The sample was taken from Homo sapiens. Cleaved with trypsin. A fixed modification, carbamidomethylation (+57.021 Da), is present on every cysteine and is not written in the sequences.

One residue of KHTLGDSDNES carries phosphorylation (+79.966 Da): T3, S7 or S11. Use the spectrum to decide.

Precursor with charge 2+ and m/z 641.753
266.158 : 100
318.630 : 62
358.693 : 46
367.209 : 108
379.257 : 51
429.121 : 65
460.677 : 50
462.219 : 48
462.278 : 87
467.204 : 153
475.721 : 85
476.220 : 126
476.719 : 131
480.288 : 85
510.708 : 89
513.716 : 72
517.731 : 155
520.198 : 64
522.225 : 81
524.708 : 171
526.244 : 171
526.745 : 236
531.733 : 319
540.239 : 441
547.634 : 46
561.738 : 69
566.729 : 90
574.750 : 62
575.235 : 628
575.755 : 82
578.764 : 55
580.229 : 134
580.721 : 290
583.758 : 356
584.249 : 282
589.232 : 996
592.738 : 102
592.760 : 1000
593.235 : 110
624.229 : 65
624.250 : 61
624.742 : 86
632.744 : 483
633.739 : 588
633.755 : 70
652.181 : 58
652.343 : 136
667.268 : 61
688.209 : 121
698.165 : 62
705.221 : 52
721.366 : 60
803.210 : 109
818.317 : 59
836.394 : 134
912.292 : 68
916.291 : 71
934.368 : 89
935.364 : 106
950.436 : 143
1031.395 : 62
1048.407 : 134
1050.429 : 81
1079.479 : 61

S7 is the site: KHTLGDS[+79.9663]DNES. Looking at b3 at 367.209, b6 at 652.343 and y7 at 803.210, the match is with S7, not with T3. b9 2+ at 524.708, b10 2+ at 589.232 and b9 at 1048.407: consistent with S7, not with S11.

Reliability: 0.99
Fragment annotation:
m/z 592.760: precursor-H3PO4 2+
m/z 589.232: b10 2+
m/z 632.744: precursor-H2O 2+
m/z 540.239: b10-H3PO4 2+
m/z 580.721: b10-NH3 2+
m/z 524.708: b9 2+
m/z 950.436: b9-H3PO4
m/z 652.343: b6
m/z 580.229: b10-H2O 2+
m/z 836.394: b8-H3PO4
m/z 1048.407: b9
m/z 803.210: y7
m/z 367.209: b3
m/z 266.158: b2
m/z 934.368: b8
m/z 462.278: b4-H2O
m/z 480.288: b4
m/z 475.721: b9-H3PO4 2+
m/z 916.291: y8
m/z 1031.395: b9-NH3
m/z 1079.479: b10-H3PO4
m/z 721.366: b7-H3PO4
m/z 818.317: y8-H3PO4